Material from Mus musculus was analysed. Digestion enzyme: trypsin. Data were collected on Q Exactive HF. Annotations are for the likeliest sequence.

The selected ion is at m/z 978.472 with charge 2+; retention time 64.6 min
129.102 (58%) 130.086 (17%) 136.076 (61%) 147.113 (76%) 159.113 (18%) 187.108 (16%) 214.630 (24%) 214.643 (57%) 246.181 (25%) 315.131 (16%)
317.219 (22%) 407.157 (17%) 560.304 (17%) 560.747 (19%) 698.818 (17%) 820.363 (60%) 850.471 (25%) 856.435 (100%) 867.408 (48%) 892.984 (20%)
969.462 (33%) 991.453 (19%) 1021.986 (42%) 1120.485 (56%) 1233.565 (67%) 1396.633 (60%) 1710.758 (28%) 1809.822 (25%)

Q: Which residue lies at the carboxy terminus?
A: Lysine, symbol K.

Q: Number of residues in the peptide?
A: The peptide is 16 residues long.

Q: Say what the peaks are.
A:
y14++: 856.435
y1: 147.113
b10: 1233.565
imm Y: 136.076
b11: 1396.633
b13++: 820.363
y1-H2O: 129.102
b9: 1120.485
prec-H2O++: 969.462
b14: 1710.758
b15: 1809.822
y2: 246.181
y3: 317.219
b8: 991.453
b9++: 560.747
internal-YNE: 407.157
b11++: 698.818
y1-NH3: 130.086
y5: 560.304
internal-NEA: 315.131

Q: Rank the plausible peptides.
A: EDTNRFDLELYNEAVK
Estimated confidence: secure, 99%

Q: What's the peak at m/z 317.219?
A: Assignment for m/z 317.219: y3, i.e. the last 3 residues (AVK), charge 1+.